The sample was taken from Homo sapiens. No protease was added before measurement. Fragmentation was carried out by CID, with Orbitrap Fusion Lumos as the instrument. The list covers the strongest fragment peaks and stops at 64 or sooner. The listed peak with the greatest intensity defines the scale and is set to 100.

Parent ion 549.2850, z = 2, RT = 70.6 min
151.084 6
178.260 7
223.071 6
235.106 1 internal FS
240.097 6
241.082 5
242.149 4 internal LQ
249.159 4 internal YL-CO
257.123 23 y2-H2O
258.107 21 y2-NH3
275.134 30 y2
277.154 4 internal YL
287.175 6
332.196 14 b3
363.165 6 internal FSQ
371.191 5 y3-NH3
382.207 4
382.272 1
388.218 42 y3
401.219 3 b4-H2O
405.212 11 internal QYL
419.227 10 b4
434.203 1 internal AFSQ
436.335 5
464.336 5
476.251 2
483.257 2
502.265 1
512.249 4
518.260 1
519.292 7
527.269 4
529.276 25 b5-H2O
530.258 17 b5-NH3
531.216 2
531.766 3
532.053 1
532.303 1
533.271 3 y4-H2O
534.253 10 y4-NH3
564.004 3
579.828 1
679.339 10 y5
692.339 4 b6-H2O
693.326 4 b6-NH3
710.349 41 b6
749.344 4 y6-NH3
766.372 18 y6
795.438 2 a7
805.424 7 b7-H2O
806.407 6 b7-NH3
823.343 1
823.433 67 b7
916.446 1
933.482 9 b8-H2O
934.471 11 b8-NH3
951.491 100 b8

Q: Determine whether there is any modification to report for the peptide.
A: The answer is no.

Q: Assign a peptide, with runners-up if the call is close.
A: IAFSQYLQQ
Estimated probability: 99%